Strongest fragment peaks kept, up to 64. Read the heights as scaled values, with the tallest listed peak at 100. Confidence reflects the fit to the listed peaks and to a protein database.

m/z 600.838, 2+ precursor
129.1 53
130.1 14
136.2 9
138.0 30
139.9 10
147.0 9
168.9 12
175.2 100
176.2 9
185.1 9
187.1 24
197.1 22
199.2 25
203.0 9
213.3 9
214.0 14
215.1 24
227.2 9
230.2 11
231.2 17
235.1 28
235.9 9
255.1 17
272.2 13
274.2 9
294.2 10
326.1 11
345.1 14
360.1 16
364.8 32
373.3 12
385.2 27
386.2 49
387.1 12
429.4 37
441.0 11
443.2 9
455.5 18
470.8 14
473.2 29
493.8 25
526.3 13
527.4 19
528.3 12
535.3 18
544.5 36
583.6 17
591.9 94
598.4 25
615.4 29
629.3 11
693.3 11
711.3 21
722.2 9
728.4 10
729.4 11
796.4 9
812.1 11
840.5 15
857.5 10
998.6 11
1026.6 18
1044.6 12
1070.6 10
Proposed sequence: LTEELAGGVRR
How sure: 99%
Theoretical neutral mass: 1199.6622 Da; Bond coverage: 6 of 10; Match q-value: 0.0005
Peak annotations: 175.2 [y1]; 187.1 [a2]; 197.1 [b2-H2O]; 215.1 [b2]; 326.1 [b3-H2O]; 364.8 [y7²⁺]; 429.4 [y8²⁺]; 473.2 [b4]; 493.8 [y9²⁺]; 544.5 [y5]; 591.9 [parent-H2O²⁺]; 598.4 [y6-NH3]; 615.4 [y6]; 728.4 [y7]; 840.5 [y8-NH3]; 857.5 [y8]; 1026.6 [b10]; 1070.6 [y10-NH3]

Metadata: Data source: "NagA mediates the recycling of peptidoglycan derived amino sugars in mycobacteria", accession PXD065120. Origin (species): Mycolicibacterium smegmatis. Sample details: material: whole cells; medium: Middlebrook 7H9; time: mid-exponential phase (OD600 0.8); genotype: nagA deletion mutant. Peptides were generated by digestion with trypsin. The experiment used Orbitrap Fusion as its mass spectrometer. Fragment tolerance: 0.5 m/z.